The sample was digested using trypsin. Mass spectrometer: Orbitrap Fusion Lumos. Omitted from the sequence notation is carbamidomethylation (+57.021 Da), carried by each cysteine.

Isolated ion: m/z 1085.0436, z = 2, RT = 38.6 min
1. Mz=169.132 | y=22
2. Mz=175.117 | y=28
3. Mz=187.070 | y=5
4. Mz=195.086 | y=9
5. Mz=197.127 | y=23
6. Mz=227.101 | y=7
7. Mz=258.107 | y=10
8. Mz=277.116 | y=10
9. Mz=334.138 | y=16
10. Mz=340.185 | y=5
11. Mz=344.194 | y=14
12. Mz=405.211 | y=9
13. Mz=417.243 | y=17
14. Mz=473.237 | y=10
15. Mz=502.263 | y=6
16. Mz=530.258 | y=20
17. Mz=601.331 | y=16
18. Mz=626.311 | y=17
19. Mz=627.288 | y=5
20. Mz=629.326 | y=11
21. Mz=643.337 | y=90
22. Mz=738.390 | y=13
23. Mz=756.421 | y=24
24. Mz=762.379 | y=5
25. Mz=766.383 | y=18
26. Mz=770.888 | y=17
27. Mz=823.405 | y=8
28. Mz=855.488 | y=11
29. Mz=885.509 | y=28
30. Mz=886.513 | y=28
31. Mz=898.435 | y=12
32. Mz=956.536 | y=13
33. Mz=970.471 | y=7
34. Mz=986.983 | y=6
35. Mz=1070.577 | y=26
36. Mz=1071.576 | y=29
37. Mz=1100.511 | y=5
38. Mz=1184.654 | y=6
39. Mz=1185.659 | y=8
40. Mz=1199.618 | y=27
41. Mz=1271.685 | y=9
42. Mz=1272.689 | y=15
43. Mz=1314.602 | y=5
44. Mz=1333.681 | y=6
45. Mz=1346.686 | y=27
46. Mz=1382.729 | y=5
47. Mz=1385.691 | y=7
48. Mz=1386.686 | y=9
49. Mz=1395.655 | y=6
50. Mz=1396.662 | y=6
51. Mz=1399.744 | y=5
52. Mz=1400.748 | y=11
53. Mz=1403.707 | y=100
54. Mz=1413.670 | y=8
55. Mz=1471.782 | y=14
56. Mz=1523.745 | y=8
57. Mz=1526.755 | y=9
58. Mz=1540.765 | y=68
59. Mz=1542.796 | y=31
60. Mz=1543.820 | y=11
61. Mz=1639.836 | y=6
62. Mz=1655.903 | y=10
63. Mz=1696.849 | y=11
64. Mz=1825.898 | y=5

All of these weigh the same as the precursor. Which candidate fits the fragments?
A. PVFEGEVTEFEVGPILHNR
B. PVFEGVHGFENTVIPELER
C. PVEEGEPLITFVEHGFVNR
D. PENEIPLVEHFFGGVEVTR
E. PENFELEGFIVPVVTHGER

The answer is B. In terms of matched b and y ions, the counts are 9 for A, 27 for B, 3 for C, 2 for D and 2 for E.

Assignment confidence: 99%
Assigned peaks: y12 at 1403.71, y5 at 643.34, y13 at 1540.77, y9 iso1 at 1071.58, y1 at 175.12, y11 at 1346.69, y10 at 1199.62, y9 at 1070.58, y6 at 756.42, b2 at 197.13, a2 at 169.13, b5 at 530.26, b7 at 766.38, y13(2+) at 770.89, y3 at 417.24, y5-NH3 at 626.31, FEG internal at 334.14, a6 at 601.33, b3 at 344.19, y8 at 956.54, a7 at 738.39, b6 at 629.33, y7 at 855.49, y15 at 1696.85, FE internal at 277.12, b4 at 473.24, b14 at 1526.76, HG internal at 195.09, y12-NH3 at 1386.69, y13-NH3 at 1523.75, b8 at 823.41, b13 at 1413.67, y12-H2O at 1385.69, PE internal at 227.10, b9 at 970.47, y14 at 1639.84, y17(2+) at 986.98, b13-H2O iso1 at 1396.66, b13-H2O at 1395.66, a5 at 502.26, y13-NH3(2+) at 762.38, y16 at 1825.90, IPE internal at 340.19, EG internal at 187.07, b12 at 1314.60